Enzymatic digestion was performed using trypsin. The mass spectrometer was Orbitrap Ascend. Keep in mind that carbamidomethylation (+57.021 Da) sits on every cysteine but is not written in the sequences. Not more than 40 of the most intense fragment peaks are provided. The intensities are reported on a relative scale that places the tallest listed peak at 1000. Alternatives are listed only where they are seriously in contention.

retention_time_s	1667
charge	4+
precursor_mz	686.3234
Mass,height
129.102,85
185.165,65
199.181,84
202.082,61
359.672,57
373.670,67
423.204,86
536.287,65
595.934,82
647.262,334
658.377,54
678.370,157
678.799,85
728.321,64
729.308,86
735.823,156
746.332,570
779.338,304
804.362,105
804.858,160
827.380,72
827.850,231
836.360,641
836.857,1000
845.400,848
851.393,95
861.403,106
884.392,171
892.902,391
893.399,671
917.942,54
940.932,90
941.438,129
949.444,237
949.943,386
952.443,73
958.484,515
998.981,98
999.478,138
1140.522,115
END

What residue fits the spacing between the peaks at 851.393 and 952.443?
Gap 101.050: threonine (T), residue mass 101.048.

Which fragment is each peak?
y4 (536.287) | y7 +GEE (851.393) | y8 +T (952.443) | y10 +ST (1140.522) | y12 2+ +SE (678.799) | y13 2+ +N (735.823) | y14 2+ +S (779.338) | y15 2+ +N (836.360) | y16 2+ +L (892.902) | y17 2+ +I (949.444) | y18 2+ +V (998.981) | b6 (647.262) | b7 +V (746.332) | b7 2+ (373.670) | b8 +V (845.400) | b8 2+ (423.204) | b9 +I (958.484) | y1-H2O (129.102) | y15-CH4SO 2+ (804.362) | y15-NH3 2+ (827.850) | y16-NH3 2+ (884.392) | y17-NH3 2+ (940.932) | b7-H2O (728.321) | b7-NH3 (729.308) | internal SN (202.082) | y15-CH4SO 2+ isotope (804.858) | y15 2+ isotope (836.857) | y16 2+ isotope (893.399) | y17-NH3 2+ isotope (941.438) | y17 2+ isotope (949.943) | y18 2+ isotope (999.478)

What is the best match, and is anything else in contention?
SKDSNDVVILNSNSESTTGEENKM(ox)K
Confidence: firm, 99%

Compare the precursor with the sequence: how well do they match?
-0.6 ppm, based on a calculated m/z of 686.3238.

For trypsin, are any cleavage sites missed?
2 found, after K2 and K23.

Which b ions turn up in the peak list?
b6, b7, b8 and b9.

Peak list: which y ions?
y4, y7, y8, y10, y12, y13, y14, y15, y16, y17 and y18.